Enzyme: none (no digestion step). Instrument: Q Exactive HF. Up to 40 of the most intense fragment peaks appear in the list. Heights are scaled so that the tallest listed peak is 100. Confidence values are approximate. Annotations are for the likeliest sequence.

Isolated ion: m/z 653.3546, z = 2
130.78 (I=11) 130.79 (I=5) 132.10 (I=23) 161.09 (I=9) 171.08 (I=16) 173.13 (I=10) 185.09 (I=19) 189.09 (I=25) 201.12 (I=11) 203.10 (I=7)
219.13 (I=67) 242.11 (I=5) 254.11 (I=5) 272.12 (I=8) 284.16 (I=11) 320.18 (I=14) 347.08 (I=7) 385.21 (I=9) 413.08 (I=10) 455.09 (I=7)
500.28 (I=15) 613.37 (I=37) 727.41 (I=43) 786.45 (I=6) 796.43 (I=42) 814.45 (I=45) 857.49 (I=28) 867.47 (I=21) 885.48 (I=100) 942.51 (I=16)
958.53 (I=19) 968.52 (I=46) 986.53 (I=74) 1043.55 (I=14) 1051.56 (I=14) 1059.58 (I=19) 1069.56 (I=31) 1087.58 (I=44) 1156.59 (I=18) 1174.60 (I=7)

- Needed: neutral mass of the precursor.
  Neutral mass: 1304.695 Da; formula: (m/z − 1.00728) × 2.

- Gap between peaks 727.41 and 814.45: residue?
  Gap 87.04: serine (S), residue mass 87.03.

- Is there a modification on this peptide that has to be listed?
  No.

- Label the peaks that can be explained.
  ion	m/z
y1 +L	132.10
y2 +S	219.13
y3 +T	320.18
b4	500.28
b5 +L	613.37
b6 +N	727.41
b7 +S	814.45
b8 +A	885.48
b9 +T	986.53
b10 +T	1087.58
b11 +S	1174.60
y2-H2O	201.12
b7-H2O	796.43
b8-H2O	867.47
b9-H2O	968.52
b10-H2O	1069.56
b11-H2O	1156.59
a7	786.45
a8	857.49
a9	958.53
a10	1059.58
internal TS-CO	161.09
internal TS-H2O	171.08
internal TT-H2O	185.09
internal TS	189.09
internal TT	203.10

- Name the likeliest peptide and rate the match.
  RETLLNSATTSL
Certainty: 0.99
Could also be: nothing close

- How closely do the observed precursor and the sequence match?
  The mass error is +0.8 ppm, as the calculated m/z is 653.3541.

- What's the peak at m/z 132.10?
  m/z 132.10 is assigned as y1, that is, the last residue (L), charge 1+.

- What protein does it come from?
  T-complex protein 1 subunit delta (CCT4, P50991), residues 160 to 171.

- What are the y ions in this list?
  y1, y2 and y3.